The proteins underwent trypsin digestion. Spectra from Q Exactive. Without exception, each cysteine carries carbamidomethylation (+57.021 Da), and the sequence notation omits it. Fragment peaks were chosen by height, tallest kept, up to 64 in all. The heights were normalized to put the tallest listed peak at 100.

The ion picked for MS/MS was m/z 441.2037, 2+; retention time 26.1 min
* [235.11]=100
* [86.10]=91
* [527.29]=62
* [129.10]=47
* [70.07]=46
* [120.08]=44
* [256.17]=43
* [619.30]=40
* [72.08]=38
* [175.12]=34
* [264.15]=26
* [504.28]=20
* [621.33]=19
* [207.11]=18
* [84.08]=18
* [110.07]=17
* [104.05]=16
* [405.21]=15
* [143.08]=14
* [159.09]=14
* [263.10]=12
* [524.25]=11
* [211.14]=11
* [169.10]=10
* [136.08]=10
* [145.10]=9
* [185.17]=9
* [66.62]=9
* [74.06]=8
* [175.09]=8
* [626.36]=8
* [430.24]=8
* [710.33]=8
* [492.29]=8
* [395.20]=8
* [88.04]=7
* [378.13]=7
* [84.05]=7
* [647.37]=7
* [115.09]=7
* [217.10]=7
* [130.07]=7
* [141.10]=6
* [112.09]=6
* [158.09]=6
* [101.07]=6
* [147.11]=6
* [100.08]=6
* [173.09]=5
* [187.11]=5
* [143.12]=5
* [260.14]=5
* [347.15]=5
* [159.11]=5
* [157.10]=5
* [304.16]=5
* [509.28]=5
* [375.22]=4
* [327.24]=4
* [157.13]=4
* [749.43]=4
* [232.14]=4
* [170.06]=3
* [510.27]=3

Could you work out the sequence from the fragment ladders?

The 2+ precursor at m/z 441.2037 corresponds to a neutral mass of 880.393 Da.

Start at 19.018 (water plus a proton) and follow the y series from the C-terminus:
y1 175.12: +156.10 = R
y2 304.16: +129.04 = E
y3 405.21: +101.05 = T
y4 504.28: +99.07 = V
y5 619.30: +115.02 = D
The last y ion falls 262.10 short of MH+, which corresponds to a gap that may be D + F, or M + M (this step gives no order)

Take a proton (1.007) as the start and read the b series from the N-terminus:
b2 263.10: +262.09 = a gap that may be D + F, or M + M (this step gives no order)
b3 378.13: +115.03 = D

Combined: <gap 262.09>DVTER. These steps give only the mass of each gap.

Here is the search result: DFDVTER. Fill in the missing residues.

262.09 Da is DF, whose residues add up to 262.095.
Total: 880.393 Da calculated, 880.393 Da from the precursor.

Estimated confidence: 99%
Interpreted peaks: {"y1": 175.12, "y2": 304.16, "y3": 405.21, "y4": 504.28, "y5": 619.30, "b2": 263.10, "b3": 378.13, "y1-NH3": 158.09, "a1": 88.04, "a2": 235.11, "imm(V)": 72.08, "imm(T)": 74.06, "imm(E-H2O)": 84.05, "imm(R-NH3)": 112.09, "imm(F)": 120.08}